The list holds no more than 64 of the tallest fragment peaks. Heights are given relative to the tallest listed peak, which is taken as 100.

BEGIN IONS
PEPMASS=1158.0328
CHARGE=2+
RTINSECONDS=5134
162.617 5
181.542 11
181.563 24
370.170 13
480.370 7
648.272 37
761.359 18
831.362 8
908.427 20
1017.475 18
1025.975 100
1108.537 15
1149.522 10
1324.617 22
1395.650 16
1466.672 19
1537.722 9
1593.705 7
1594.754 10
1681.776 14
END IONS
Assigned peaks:
ion	m/z
y5	648.27
y6 +I	761.36
y7 +F	908.43
y9 +SL	1108.54
y11 +SE	1324.62
y12 +A	1395.65
y13 +A	1466.67
y14 +A	1537.72
y15 +G	1594.75
y16 +S	1681.78
y20²⁺	1025.98
y20-NH3²⁺	1017.48
b9-H2O	831.36
p-NH3²⁺	1149.52
internal-PSGQ	370.17
Possible sequences:
* YTPSGQSGAAASESLFISNH[+57.0215]AY (0.70)
* another sequence or form (0.30)
Precursor neutral mass: 2314.051 Da

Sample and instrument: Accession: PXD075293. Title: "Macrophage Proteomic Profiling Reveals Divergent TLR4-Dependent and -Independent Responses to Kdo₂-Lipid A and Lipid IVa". Sample origin: Mus musculus. Experimental condition: strain: immortalized bone-marrow-derived macrophages (iBMDM); material: cells; genotype: wild type; treatment: Pam3CSK4 priming then transfected Kdo2-lipid A (double stimulation); time: 6 h priming then 24 h transfection. Protein digestion was performed with trypsin. Setup: LTQ Orbitrap Elite, HCD.